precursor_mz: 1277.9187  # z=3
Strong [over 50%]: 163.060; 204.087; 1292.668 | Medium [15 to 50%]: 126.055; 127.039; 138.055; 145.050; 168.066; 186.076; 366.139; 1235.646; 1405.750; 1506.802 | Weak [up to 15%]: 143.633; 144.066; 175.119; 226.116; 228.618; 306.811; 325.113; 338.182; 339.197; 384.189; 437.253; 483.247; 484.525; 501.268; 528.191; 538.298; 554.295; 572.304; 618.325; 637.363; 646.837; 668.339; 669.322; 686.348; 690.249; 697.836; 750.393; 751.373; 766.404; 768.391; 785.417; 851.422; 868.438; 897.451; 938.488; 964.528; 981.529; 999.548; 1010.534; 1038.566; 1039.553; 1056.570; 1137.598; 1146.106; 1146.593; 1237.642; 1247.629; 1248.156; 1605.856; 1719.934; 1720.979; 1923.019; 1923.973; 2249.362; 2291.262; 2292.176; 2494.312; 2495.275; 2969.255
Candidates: unknown
Observed mass: 3830.734 Da

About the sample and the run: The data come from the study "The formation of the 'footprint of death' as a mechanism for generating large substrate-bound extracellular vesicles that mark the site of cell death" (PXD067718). Sample from Homo sapiens. Experimental condition: strain: A431; treatment: BH3-mimetic cocktail (ABT-737 plus S63845); dose: 2.5 µM ABT-737, 0.5 µM S63845. enzyme=trypsin. Run on Orbitrap Eclipse, fragmented with HCD.